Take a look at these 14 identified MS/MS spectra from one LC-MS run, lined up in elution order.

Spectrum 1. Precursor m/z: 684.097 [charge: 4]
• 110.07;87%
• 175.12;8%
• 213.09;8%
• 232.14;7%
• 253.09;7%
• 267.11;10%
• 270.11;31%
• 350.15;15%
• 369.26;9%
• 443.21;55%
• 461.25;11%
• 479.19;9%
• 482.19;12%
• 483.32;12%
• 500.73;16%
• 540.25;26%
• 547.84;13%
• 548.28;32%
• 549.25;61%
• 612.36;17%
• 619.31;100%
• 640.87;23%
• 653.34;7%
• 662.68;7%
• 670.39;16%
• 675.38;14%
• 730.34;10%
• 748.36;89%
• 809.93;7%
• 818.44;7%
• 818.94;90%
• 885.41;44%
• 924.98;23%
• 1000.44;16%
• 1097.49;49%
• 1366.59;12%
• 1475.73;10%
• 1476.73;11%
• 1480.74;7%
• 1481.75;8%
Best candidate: [TMTpro]-K[TMTpro]VEEEGSPGDPDHEASTQGR
Certainty: confident, 99%
Lower-ranked matches: n/a
Calculated mass: 2732.3499 Da
Peak annotations: imm. H at 110.07; y1 at 175.12; int DP at 213.09; y2 at 232.14; int DH at 253.09; int HE at 267.11; int PGD at 270.11; int PDH at 350.15; b1++ at 369.26; y8++ at 443.21; y4 at 461.25; int PDHE at 479.19; int PGDPD at 482.19; b3++ at 483.32; y9++ at 500.73; y10-H2O++ at 540.25; b4++ at 547.84; y5 at 548.28; y10++ at 549.25; b5++ at 612.36; y6 at 619.31; b6++ at 640.87; b13+++ at 662.68; b7-H2O++ at 675.38; y7-H2O at 730.34; y7 at 748.36; b10-H2O++ at 809.93; b10++ at 818.94; y8 at 885.41; b12++ at 924.98; y9 at 1000.44; y10 at 1097.49; y13 at 1366.59

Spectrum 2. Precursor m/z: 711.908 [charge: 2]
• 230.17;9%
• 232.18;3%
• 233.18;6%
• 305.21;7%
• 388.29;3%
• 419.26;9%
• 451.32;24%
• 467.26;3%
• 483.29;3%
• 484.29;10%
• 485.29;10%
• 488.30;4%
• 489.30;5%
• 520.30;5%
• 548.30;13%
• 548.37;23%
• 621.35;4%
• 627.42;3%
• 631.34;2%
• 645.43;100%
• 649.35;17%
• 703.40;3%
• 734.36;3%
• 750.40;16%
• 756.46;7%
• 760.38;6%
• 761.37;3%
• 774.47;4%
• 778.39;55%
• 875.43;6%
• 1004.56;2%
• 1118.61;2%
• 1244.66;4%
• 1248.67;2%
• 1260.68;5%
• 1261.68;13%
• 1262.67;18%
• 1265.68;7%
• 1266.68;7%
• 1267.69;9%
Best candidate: [TMTpro]-NETEPPK[TMTpro]
Certainty: confident, 99%
Lower-ranked matches: n/a
Calculated mass: 1421.8011 Da
Peak annotations: cleaved tag at 305.21; b1 at 419.26; y1 at 451.32; a2 at 520.30; b2 at 548.30; y2 at 548.37; a3 at 621.35; y3-H2O at 627.42; b3-H2O at 631.34; y3 at 645.43; b3 at 649.35; precursor-NH3++ at 703.40; a4 at 750.40; y4-H2O at 756.46; b4-H2O at 760.38; b4-NH3 at 761.37; y4 at 774.47; b4 at 778.39; y6 at 1004.56

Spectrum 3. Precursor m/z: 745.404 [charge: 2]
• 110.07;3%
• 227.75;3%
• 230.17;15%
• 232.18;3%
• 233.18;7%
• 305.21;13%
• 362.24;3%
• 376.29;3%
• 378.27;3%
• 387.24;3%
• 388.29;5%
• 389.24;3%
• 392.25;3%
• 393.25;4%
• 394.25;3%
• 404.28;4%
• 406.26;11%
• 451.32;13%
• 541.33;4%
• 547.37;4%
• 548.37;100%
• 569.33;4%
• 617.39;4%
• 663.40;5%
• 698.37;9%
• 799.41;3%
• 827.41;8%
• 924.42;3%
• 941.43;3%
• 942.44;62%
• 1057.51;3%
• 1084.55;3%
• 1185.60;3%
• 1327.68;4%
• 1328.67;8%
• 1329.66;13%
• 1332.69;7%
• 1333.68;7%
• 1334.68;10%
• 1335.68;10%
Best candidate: [TMTpro]-TYEEDPK[TMTpro]
Certainty: confident, 99%
Lower-ranked matches: n/a
Calculated mass: 1488.7957 Da
Peak annotations: cleaved tag at 305.21; a1 at 378.27; b1 at 406.26; y1 at 451.32; a2 at 541.33; y2 at 548.37; b2 at 569.33; y3 at 663.40; b3 at 698.37; a4 at 799.41; b4 at 827.41; b5-H2O at 924.42; b5 at 942.44; y6 at 1084.55

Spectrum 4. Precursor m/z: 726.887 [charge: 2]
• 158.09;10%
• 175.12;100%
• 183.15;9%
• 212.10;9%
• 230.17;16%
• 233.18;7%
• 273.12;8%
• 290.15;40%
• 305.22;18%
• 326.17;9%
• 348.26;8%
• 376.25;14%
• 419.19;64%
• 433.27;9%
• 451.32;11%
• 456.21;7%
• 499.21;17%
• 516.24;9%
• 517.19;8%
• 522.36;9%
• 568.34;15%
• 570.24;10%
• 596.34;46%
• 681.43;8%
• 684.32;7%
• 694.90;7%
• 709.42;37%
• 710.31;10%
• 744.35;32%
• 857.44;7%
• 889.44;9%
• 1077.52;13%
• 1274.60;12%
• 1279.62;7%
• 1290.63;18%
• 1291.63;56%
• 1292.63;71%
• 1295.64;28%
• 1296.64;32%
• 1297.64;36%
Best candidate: [TMTpro]-AGYIPIDEDR
Certainty: confident, 99%
Lower-ranked matches: n/a
Calculated mass: 1451.7581 Da
Peak annotations: y1-NH3 at 158.09; y1 at 175.12; y2-NH3 at 273.12; y2 at 290.15; cleaved tag at 305.22; int PID at 326.17; a1 at 348.26; b1 at 376.25; y3 at 419.19; b2 at 433.27; y4-NH3 at 517.19; a3 at 568.34; int PIDED at 570.24; b3 at 596.34; a4 at 681.43; b4 at 709.42; y6 at 744.35; y7 at 857.44; y9 at 1077.52

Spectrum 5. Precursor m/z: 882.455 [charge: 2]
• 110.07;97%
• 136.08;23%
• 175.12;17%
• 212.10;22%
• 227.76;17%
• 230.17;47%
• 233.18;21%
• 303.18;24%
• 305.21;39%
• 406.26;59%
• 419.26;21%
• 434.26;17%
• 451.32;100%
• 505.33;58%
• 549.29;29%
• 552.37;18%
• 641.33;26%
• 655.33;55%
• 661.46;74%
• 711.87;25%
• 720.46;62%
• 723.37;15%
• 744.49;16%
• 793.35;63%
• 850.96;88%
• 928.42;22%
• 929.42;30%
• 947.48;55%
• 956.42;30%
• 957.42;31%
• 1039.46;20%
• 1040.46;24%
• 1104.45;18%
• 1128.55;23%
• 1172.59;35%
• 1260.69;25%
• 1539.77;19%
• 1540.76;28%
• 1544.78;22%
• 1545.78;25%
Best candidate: [TMTpro]-EDEDYM[Oxidation]PIK[TMTpro]
Certainty: confident, 99%
Lower-ranked matches: n/a
Calculated mass: 1762.8944 Da
Peak annotations: imm. Y at 136.08; cleaved tag at 305.21; a1 at 406.26; b1 at 434.26; y1 at 451.32; b2 at 549.29; y3 at 661.46; y4-CH4SO at 744.49; b4 at 793.35; a5 at 928.42; b5 at 956.42; b5 13C at 957.42; b6-CH4SO at 1039.46; b6-CH4SO 13C at 1040.46

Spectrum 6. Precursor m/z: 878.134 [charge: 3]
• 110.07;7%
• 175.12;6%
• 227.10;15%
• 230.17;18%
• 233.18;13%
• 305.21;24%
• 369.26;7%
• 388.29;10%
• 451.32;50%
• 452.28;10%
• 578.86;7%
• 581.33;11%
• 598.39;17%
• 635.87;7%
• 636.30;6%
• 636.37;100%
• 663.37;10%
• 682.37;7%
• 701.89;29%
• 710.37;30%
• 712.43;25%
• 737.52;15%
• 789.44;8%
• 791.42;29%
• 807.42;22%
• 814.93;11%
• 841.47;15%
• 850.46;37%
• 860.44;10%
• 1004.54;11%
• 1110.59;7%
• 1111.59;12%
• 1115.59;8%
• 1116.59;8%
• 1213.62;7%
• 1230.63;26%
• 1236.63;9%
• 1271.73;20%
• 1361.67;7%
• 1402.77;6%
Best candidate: [TMTpro]-K[TMTpro]AGYQDMPEYENFK[TMTpro]
Certainty: confident, 99%
Lower-ranked matches: n/a
Calculated mass: 2631.3825 Da
Peak annotations: int PE at 227.10; cleaved tag at 305.21; b1++ at 369.26; y1 at 451.32; b5++ at 578.86; y2 at 598.39; b6++ at 636.37; b7++ at 701.89; y3 at 712.43; b1 at 737.52; b9++ at 814.93; y4 at 841.47; y5 at 1004.54; y7-NH3 at 1213.62; y7 at 1230.63; b6 at 1271.73; y8 at 1361.67; b7 at 1402.77

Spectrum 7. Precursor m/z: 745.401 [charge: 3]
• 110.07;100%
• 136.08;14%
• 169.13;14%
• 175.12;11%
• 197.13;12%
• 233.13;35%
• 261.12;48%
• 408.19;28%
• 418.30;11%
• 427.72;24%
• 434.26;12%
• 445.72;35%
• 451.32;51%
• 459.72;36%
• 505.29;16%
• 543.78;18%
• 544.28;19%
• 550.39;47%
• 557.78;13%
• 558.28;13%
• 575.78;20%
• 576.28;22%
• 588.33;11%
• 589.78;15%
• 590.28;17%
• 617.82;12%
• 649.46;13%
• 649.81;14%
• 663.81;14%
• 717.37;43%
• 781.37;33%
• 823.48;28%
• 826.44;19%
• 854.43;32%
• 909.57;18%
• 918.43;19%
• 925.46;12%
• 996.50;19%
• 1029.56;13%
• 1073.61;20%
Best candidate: [TMTpro]-EAM[Oxidation]EHPYFYPVVK[TMTpro]
Certainty: confident, 99%
Lower-ranked matches: n/a
Calculated mass: 2233.1739 Da
Peak annotations: imm. H at 110.07; imm. Y at 136.08; int PYF at 408.19; b1 at 434.26; y1 at 451.32; b5++ at 459.72; b2 at 505.29; y2 at 550.39; b3-CH4SO at 588.33; b7++ at 589.78; b7++ 13C at 590.28; y3 at 649.46; b4-CH4SO at 717.37; b4 at 781.37; b5-CH4SO at 854.43; y5 at 909.57; b5 at 918.43

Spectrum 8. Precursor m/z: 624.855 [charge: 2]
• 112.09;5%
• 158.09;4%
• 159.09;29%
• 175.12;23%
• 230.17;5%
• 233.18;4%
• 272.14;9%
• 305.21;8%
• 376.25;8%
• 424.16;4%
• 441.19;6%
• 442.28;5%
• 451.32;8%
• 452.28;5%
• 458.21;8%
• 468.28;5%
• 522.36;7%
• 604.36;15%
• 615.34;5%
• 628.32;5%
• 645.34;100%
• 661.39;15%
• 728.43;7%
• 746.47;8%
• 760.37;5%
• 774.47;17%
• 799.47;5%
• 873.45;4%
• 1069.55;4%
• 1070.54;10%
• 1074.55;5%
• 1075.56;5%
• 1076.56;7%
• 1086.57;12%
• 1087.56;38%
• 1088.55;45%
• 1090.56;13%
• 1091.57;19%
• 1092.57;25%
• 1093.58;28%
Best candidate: [TMTpro]-ALDGLWNR
Certainty: confident, 99%
Lower-ranked matches: n/a
Calculated mass: 1247.6947 Da
Peak annotations: imm. R-NH3 at 112.09; y1-NH3 at 158.09; imm. W at 159.09; y1 at 175.12; y2-NH3 at 272.14; cleaved tag at 305.21; b1 at 376.25; y3-NH3 at 458.21; b3 at 604.36; y5-NH3 at 628.32; y5 at 645.34; b4 at 661.39; a5 at 746.47; y6 at 760.37; b5 at 774.47; y7 at 873.45

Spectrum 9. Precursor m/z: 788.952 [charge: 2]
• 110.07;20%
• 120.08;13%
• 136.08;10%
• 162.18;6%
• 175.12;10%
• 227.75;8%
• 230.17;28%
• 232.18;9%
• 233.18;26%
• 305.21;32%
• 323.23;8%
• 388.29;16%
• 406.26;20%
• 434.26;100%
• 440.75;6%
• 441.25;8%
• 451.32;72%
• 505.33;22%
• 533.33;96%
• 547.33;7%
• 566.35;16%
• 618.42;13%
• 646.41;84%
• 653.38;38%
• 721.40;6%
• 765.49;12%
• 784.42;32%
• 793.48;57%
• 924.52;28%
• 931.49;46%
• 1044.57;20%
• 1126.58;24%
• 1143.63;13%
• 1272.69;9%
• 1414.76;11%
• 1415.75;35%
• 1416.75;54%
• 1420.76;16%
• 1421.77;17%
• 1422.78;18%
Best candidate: [TMTpro]-EVIFMSDK[TMTpro]
Certainty: confident, 99%
Lower-ranked matches: n/a
Calculated mass: 1575.8828 Da
Peak annotations: imm. F at 120.08; cleaved tag at 305.21; a1 at 406.26; b1 at 434.26; y1 at 451.32; a2 at 505.33; b2 at 533.33; y2 at 566.35; a3 at 618.42; b3 at 646.41; y3 at 653.38; a4 at 765.49; y4 at 784.42; b4 at 793.48; b5 at 924.52; y5 at 931.49; y6 at 1044.57; b7 at 1126.58; y7 at 1143.63

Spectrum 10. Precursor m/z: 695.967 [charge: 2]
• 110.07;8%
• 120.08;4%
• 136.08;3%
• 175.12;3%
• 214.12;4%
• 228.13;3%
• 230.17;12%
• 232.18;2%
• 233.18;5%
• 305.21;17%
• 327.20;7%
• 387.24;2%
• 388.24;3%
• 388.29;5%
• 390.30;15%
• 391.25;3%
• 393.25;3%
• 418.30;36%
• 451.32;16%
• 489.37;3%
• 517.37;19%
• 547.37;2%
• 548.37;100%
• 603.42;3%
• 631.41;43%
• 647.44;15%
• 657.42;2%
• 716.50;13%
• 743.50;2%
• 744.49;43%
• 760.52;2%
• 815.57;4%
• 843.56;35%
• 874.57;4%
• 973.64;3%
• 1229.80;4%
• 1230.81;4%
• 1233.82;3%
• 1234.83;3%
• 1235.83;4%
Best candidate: [TMTpro]-LVNIVPK[TMTpro]
Certainty: confident, 99%
Lower-ranked matches: n/a
Calculated mass: 1389.9205 Da
Peak annotations: int VN at 214.12; int NI at 228.13; cleaved tag at 305.21; int VNI at 327.20; a1 at 390.30; b1 at 418.30; y1 at 451.32; a2 at 489.37; b2 at 517.37; y2 at 548.37; a3 at 603.42; b3 at 631.41; y3 at 647.44; a4 at 716.50; y4-NH3 at 743.50; b4 at 744.49; y4 at 760.52; a5 at 815.57; b5 at 843.56; y5 at 874.57; y6 at 973.64

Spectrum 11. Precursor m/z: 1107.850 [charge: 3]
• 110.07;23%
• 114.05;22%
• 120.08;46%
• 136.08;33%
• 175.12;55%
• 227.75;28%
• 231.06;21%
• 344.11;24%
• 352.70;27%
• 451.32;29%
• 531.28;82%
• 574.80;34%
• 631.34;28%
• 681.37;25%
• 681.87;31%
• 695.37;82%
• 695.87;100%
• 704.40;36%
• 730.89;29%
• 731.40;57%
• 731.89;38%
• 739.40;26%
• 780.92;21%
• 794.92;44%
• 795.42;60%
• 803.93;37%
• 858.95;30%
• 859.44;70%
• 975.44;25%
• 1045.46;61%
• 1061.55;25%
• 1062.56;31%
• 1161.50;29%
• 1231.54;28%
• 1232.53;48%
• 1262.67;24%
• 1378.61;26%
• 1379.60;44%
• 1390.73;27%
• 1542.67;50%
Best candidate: [TMTpro]-RQDLEDSLQAQQYFADANEAESWM[Oxidation]R
Certainty: probable, 90%
Lower-ranked matches: n/a
Calculated mass: 3320.5329 Da
Peak annotations: imm. F at 120.08; imm. Y at 136.08; y1 at 175.12; b3++ at 352.70; b6++ at 531.28; b7++ at 574.80; b8++ at 631.34; b9++ at 695.37; b9++ 13C at 695.87; b3 at 704.40; b10++ at 730.89; b11++ at 794.92; b11++ 13C at 795.42; b12++ at 858.95; y9-CH4SO at 1045.46; b6 at 1061.55; b6 13C at 1062.56; y11-CH4SO at 1231.54; y12-CH4SO at 1378.61

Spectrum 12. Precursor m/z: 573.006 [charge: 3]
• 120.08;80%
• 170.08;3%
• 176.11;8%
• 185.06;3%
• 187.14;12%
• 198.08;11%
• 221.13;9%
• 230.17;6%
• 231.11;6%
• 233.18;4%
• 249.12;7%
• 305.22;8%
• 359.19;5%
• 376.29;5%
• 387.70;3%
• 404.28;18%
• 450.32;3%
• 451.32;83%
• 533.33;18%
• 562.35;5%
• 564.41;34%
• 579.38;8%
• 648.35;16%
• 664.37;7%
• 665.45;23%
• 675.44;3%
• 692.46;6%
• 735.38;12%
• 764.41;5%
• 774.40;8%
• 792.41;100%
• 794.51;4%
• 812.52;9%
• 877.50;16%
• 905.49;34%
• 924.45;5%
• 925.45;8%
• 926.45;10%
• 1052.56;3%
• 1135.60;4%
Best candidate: [TMTpro]-VEDSGIFTIK[TMTpro]
Certainty: confident, 99%
Lower-ranked matches: n/a
Calculated mass: 1715.9955 Da
Peak annotations: imm. F at 120.08; int FT-CO at 221.13; int FT-H2O at 231.11; int FT at 249.12; cleaved tag at 305.22; a1 at 376.29; b1 at 404.28; y1 at 451.32; b2 at 533.33; y2 at 564.41; b3 at 648.35; y3 at 665.45; b4 at 735.38; a5 at 764.41; b5-H2O at 774.40; b5 at 792.41; y4-H2O at 794.51; y4 at 812.52; a6 at 877.50; b6 at 905.49; b7 at 1052.56; b8-H2O at 1135.60

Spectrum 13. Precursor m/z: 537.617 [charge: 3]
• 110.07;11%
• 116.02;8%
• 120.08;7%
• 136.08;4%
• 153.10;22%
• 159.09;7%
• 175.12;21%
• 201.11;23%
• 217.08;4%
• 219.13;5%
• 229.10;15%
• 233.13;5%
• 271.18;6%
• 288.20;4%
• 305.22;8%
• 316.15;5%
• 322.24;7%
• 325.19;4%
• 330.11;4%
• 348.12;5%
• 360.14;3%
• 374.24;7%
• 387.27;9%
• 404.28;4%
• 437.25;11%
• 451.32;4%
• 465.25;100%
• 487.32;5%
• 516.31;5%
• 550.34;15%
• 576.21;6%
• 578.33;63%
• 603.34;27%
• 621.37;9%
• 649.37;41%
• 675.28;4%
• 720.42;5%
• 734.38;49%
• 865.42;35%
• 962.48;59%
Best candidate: [TMTpro]-C[Carbamidomethyl]LAPMMSEVIR
Certainty: confident, 99%
Lower-ranked matches: n/a
Calculated mass: 1609.8315 Da
Peak annotations: y1 at 175.12; int PM-CO at 201.11; int SE at 217.08; int PM at 229.10; y2-NH3 at 271.18; y2 at 288.20; cleaved tag at 305.22; int SEV at 316.15; int MSE-H2O at 330.11; int MSE at 348.12; int PMM at 360.14; y3 at 387.27; a1 at 437.25; b1 at 465.25; y4 at 516.31; a2 at 550.34; int PMMSE at 576.21; b2 at 578.33; y5 at 603.34; a3 at 621.37; b3 at 649.37; int PMMSEV at 675.28; y6 at 734.38; y7 at 865.42; y8 at 962.48

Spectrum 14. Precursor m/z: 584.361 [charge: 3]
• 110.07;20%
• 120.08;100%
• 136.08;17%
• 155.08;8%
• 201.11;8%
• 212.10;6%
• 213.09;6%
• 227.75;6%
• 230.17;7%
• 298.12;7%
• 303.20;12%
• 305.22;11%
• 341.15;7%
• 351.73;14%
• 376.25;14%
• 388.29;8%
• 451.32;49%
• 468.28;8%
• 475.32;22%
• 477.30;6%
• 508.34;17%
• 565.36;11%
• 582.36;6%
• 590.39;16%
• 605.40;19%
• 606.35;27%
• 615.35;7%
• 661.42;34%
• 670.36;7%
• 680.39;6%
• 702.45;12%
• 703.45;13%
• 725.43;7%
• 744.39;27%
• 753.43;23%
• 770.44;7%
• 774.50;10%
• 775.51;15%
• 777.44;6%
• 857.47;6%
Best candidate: [TMTpro]-ATLAIFQPPGK[TMTpro]
Certainty: confident, 99%
Lower-ranked matches: n/a
Calculated mass: 1750.0638 Da
Peak annotations: imm. F at 120.08; int PG at 155.08; y3++ at 303.20; cleaved tag at 305.22; y4++ at 351.73; b1 at 376.25; y1 at 451.32; b2 at 477.30; y2 at 508.34; b3 at 590.39; y3 at 605.40; b4 at 661.42; y4 at 702.45; b5 at 774.50

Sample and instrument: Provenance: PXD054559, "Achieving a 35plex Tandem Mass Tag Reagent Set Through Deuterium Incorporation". In terms of species, the sample is from Homo sapiens. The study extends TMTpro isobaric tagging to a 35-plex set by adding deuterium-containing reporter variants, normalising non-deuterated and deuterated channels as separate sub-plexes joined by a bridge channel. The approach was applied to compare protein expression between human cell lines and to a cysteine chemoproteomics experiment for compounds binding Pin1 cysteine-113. Sample conditions: material: cells. The sample was digested using trypsin. Fragmentation: HCD.